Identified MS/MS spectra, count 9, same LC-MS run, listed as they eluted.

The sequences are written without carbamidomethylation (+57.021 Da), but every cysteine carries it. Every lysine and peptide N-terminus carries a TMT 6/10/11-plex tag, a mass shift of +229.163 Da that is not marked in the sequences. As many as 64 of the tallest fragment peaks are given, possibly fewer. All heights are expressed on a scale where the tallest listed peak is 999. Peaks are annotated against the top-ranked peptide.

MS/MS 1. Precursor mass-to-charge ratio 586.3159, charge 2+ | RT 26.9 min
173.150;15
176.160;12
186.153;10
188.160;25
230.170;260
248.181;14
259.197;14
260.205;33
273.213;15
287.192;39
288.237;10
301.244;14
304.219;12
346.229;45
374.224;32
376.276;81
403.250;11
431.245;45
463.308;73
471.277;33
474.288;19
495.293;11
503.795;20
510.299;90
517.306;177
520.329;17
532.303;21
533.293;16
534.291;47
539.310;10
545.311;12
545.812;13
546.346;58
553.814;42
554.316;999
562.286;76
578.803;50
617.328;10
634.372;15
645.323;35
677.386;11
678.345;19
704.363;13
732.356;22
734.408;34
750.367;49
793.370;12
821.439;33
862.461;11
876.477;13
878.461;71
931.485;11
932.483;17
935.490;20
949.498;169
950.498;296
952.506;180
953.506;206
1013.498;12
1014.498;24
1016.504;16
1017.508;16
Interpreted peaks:
376.276,y1+ +K
463.308,y2+ +S
287.192,b1+ +G
374.224,b2+ +S
431.245,b3+ +G
562.286,b4+ +M
546.346,y3-CH4SO+
677.386,y4-CH4SO+
734.408,y5-CH4SO+
821.439,y6-CH4SO+
645.323,b5-CH4SO+
732.356,b6-CH4SO+
259.197,a1+
346.229,a2+
403.250,a3+
534.291,a4+
554.316,parent-CH4SO++
230.170,whole tag
Candidates, best first:
  GSGMM(ox)SK	probable, 90%
Intensity explained: 51%
From protein: Calretinin (Calb2, Q08331)
Order taken from the database: none

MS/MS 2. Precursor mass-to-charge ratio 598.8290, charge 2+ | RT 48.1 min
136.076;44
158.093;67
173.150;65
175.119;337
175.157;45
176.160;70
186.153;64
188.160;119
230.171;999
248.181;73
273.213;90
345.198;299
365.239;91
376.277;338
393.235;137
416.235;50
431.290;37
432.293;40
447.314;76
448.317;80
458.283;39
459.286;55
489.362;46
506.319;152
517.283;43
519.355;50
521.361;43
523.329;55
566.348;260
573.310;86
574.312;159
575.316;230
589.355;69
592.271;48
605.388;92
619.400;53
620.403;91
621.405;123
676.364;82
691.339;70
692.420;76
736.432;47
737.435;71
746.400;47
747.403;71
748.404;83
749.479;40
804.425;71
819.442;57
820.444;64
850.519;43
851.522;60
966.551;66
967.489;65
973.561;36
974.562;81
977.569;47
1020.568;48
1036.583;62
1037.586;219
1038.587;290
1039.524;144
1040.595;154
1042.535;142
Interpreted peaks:
175.119,y1+ +R
592.271,y6+
691.339,y7+ +V
804.425,y8+ +I
393.235,b1+ +Y
506.319,b2+ +I
605.388,b3+ +V
692.420,b4+ +S
158.093,y1-NH3+
365.239,a1+
136.076,Imm-Y
230.171,whole tag
Candidates, best first:
  YIVSASGDR	confident, 99%
Intensity explained: 31%
Order taken from the database: A5-D8

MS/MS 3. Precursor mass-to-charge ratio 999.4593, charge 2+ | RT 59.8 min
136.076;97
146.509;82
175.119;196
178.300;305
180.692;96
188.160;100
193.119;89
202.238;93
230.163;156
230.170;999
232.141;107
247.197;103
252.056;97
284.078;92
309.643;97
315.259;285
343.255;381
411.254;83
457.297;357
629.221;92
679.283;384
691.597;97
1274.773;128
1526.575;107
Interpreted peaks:
175.119,y1+ +R
232.141,y2+ +G
679.283,y6+
343.255,b1+ +L
457.297,b2+ +N
315.259,a1+
136.076,Imm-Y
230.170,whole tag
Candidates, best first:
  LNPTYEEQDCGTEGR	probable, 90%
Intensity explained: 61%
From protein: SH2 domain-containing protein 5 (Sh2d5, Q8JZW5)
Order taken from the database: P3-D9, C10-E13

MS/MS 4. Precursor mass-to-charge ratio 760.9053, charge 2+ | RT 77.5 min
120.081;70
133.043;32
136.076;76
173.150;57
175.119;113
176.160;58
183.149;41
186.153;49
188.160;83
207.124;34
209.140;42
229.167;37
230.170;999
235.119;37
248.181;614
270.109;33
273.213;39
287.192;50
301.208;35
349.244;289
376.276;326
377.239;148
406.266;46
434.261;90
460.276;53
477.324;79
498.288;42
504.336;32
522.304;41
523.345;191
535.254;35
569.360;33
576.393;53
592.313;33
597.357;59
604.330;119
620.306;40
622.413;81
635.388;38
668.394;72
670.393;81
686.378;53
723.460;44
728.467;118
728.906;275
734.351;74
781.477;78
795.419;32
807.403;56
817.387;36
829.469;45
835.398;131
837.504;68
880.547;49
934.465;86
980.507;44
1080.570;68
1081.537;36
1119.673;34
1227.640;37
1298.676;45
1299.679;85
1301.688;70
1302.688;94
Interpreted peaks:
376.276,y1+ +K
523.345,y2+ +F
622.413,y3+ +V
723.460,y4+ +T
837.504,y5+ +N
377.239,b1+ +F
980.507,y6-NH3+
1080.570,y7-CH4SO+
460.276,b2-CH4SO+
620.306,b3-CH4SO+
734.351,b4-CH4SO+
835.398,b5-CH4SO+
934.465,b6-CH4SO+
1081.537,b7-CH4SO+
349.244,a1+
728.906,parent-CH4SO++
120.081,Imm-F
133.043,Imm-C(cam)
230.170,whole tag
Candidates, best first:
  FM(ox)CNTVFK	confident, 99%
Intensity explained: 50%
From protein: Phosphatidylinositol 4-phosphate 5-kinase type-1 alpha (Pip5k1a, P70182)
Order taken from the database: M2-C3

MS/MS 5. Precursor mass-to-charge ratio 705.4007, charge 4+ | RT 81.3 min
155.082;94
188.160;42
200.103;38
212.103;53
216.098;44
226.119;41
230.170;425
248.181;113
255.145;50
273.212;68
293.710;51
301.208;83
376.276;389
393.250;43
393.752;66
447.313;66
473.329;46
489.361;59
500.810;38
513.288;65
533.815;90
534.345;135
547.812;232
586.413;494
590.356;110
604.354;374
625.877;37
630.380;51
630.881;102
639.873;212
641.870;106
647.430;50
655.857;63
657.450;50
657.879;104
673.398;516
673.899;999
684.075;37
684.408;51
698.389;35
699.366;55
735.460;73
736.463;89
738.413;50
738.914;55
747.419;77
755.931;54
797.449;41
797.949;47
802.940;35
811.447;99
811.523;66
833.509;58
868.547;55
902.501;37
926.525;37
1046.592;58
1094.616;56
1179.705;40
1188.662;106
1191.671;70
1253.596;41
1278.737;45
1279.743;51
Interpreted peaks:
376.276,y1+ +K
489.361,y2+ +I
586.413,y3+ +P
293.710,y3++
657.450,y4+ +A
811.523,y6+ +PG
868.547,y7+ +G
926.525,b7+
1094.616,b9+ +PA
547.812,b9++
604.354,b10++ +I
1278.737,b11+ +A
639.873,b11++
747.419,b13++ +QS
811.447,b14++ +Q
1179.705,y10-H2O+
590.356,y10-H2O++
698.389,y12-NH3++
797.449,y14-H2O++
738.413,b13-H2O++
802.940,b14-NH3++
902.501,b16-H2O++
212.103,int GPG
226.119,int PGA
230.170,whole tag
738.914,b13-H2O++ M+1
797.949,y14-H2O++ M+1
1279.743,b11+ M+1
Candidates, best first:
  SPRPTSAPAIAQSQVTEGPGAPIK	confident, 99%
Intensity explained: 47%
From protein: Protein 4.1 (Epb41, P48193)
Order taken from the database: S1-A7, P8-A9, Q12-S13, V15-E17, P19-G20

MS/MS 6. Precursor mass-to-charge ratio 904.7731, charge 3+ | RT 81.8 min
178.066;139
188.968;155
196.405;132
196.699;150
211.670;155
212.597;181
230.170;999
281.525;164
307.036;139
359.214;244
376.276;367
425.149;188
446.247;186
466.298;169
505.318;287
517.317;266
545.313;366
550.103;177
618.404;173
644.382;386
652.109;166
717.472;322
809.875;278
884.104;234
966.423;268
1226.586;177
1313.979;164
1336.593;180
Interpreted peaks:
376.276,y1+ +K
505.318,y2+ +E
618.404,y3+ +L
717.472,y4+ +V
359.214,b1+ +E
446.247,b2+ +S
545.313,b3+ +V
644.382,b4+ +V
809.875,b13++
517.317,a3+
230.170,whole tag
Candidates, best first:
  ESVVSGDDRAEEDM(ox)DDVLEK	probable, 90%
Intensity explained: 57%
From protein: Microtubule-associated protein 1B (Map1b, P14873)
Order taken from the database: S5-D13, M14-D16

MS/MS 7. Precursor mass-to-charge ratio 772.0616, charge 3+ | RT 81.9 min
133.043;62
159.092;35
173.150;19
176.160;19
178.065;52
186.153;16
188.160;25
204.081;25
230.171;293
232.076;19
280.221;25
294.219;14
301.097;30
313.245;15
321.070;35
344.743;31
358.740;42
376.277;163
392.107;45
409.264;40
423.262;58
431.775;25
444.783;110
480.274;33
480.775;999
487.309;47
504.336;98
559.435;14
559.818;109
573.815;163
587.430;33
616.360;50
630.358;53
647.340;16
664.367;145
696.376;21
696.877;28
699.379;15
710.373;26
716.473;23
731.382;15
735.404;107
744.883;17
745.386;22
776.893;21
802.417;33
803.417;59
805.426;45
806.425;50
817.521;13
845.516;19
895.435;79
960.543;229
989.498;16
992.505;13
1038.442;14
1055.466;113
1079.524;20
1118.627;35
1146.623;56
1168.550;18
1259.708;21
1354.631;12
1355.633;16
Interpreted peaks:
376.277,y1+ +K
504.336,y2+ +Q
664.367,y3+ +C
735.404,y4+ +A
895.435,y5+ +C
1055.466,y6+ +C
1168.550,y7+ +I
1354.631,y8+ +W
587.430,b1+ +K
294.219,b1++
716.473,b2+ +E
358.740,b2++
845.516,b3+ +E
423.262,b3++
960.543,b4+ +D
480.775,b4++
1146.623,b5+ +W
573.815,b5++
1259.708,b6+ +I
630.358,b6++
710.373,b7++ +C
487.309,y2-NH3+
647.340,y3-NH3+
1038.442,y6-NH3+
559.435,a1+
817.521,a3+
1118.627,a5+
204.081,int CA-CO
232.076,int CA
321.070,int CC
392.107,int CCA
133.043,Imm-C(cam)
159.092,Imm-W
230.171,whole tag
1355.633,y8+ M+1
Candidates, best first:
  KEEDWICCACQK	confident, 99%
Intensity explained: 76%
From protein: Myelin-associated oligodendrocyte basic protein (Mobp, Q9D2P8)
Order taken from the database: none

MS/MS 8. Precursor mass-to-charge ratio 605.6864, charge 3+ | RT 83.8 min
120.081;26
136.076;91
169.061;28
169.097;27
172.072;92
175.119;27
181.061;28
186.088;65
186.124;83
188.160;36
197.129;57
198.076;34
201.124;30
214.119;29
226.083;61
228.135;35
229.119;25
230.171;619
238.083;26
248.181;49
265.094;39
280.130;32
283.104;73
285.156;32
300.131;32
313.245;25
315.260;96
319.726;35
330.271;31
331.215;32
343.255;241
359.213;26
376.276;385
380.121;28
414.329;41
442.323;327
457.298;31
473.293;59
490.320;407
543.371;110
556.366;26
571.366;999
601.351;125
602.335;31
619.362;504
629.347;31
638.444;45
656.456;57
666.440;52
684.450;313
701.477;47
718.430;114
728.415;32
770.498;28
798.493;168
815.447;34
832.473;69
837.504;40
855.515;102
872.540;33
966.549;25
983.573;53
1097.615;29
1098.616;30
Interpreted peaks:
376.276,y1+ +K
490.320,y2+ +N
619.362,y3+ +E
718.430,y4+ +V
832.473,y5+ +N
343.255,b1+ +L
442.323,b2+ +V
571.366,b3+ +E
684.450,b4+ +I
798.493,b5+ +N
855.515,b6+ +G
983.573,b7+ +Q
1097.615,b8+ +N
473.293,y2-NH3+
601.351,y3-H2O+
602.335,y3-NH3+
815.447,y5-NH3+
666.440,b4-H2O+
837.504,b6-H2O+
966.549,b7-NH3+
315.260,a1+
414.329,a2+
543.371,a3+
656.456,a4+
770.498,a5+
172.072,int NG
186.088,int GQ
186.124,int NV-CO
201.124,int VE-CO
214.119,int NV
228.135,int IN
229.119,int VE
285.156,int ING
300.131,int NGQ
230.171,whole tag
1098.616,b8+ M+1
Candidates, best first:
  LVEINGQNVENK	confident, 99%
Intensity explained: 84%
From protein: Unconventional myosin-XVIIIa (Myo18a, Q9JMH9)
Order taken from the database: none

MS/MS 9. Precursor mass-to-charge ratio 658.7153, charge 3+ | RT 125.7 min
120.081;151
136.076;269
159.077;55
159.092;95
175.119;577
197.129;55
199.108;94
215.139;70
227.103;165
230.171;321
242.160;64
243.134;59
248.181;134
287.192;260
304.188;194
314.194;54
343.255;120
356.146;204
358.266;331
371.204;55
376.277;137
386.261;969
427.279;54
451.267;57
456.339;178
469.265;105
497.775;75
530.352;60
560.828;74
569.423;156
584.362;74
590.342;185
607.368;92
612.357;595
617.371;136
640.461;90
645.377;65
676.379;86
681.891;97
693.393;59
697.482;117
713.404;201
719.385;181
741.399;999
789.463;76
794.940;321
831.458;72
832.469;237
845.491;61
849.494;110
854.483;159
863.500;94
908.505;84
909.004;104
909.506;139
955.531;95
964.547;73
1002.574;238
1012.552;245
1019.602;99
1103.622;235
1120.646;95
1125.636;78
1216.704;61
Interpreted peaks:
175.119,y1+ +R
607.368,y4+ +YLR
304.188,y4++
849.494,y6+ +LE
1019.602,y8+ +GL
1120.646,y9+ +T
560.828,y9++
617.371,y10++ +L
681.891,y11++ +E
794.940,y13++ +PE
287.192,b1+ +G
386.261,b2+ +V
612.357,b4+ +PE
741.399,b5+ +E
854.483,b6+ +L
955.531,b7+ +T
1012.552,b8+ +G
1125.636,b9+ +L
314.194,y2-NH3+
427.279,y3-NH3+
590.342,y4-NH3+
719.385,y5-NH3+
832.469,y6-NH3+
1002.574,y8-NH3+
1103.622,y9-NH3+
1216.704,y10-NH3+
358.266,a2+
584.362,a4+
713.404,a5+
159.077,int TG
197.129,int VP
199.108,int PE-CO
215.139,int LT
227.103,int PE
243.134,int EL
356.146,int PEE
136.076,Imm-Y
230.171,whole tag
Candidates, best first:
  GVPEELTGLLEYLRR	confident, 99%
Intensity explained: 77%
From protein: Transient receptor potential cation channel subfamily V member 2 (Trpv2, Q9WTR1)
Order taken from the database: P3-E4, L10-E11, Y12-R14

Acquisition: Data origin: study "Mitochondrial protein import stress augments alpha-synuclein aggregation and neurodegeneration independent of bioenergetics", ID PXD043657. The sample was prepared from Mus musculus. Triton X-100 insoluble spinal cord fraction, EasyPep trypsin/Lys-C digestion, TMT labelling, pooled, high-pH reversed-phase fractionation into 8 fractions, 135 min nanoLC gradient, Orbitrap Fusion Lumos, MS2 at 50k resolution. The sample: material: spinal cord, Triton X-100 insoluble fraction; extract: 0.5% Triton X-100 insoluble fraction. For digestion, trypsin was used. What were the spectra measured on? Orbitrap Fusion Lumos.